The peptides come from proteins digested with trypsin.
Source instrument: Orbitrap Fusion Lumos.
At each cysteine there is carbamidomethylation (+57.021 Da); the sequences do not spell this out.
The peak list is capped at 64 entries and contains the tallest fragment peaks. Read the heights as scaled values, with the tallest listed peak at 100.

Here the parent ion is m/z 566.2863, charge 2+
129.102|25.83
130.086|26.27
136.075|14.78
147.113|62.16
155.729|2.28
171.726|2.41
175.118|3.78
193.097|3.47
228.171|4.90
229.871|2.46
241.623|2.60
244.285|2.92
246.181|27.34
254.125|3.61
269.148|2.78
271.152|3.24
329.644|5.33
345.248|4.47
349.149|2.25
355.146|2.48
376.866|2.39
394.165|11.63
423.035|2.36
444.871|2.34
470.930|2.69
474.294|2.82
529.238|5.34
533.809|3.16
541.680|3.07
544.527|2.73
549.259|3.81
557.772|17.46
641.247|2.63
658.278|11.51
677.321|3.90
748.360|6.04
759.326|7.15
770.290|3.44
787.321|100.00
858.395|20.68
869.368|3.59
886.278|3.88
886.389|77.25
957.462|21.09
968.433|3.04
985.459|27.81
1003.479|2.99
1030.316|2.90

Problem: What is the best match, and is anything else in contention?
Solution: NREEEEVVK [confident]

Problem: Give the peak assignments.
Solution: y1 +K = 147.113; y2 +V = 246.181; y3 +V = 345.248; y4 +E = 474.294; b2 +NR = 271.152; b4 +EE = 529.238; b5 +E = 658.278; b5^2 = 329.644; b6 +E = 787.321; b6^2 = 394.165; b7 +V = 886.389; b8 +V = 985.459; y1-H2O = 129.102; y1-NH3 = 130.086; y2-H2O = 228.171; b2-NH3 = 254.125; b5-NH3 = 641.247; b6-NH3 = 770.290; b7-NH3 = 869.368; b8-NH3 = 968.433; a6 = 759.326; a7 = 858.395; a8 = 957.462; p-NH3^2 = 557.772

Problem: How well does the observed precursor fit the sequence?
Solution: From the calculated m/z, 566.2857, an error of +1.1 ppm follows.

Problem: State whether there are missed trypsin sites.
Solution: 1 skipped, after R2.

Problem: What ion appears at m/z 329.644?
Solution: m/z 329.644 corresponds to b5^2, i.e. the first 5 residues (NREEE), charge 2+.

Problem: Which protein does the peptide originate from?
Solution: Uncharacterized protein (EHI_068510, C4LU42), residues 393 to 401.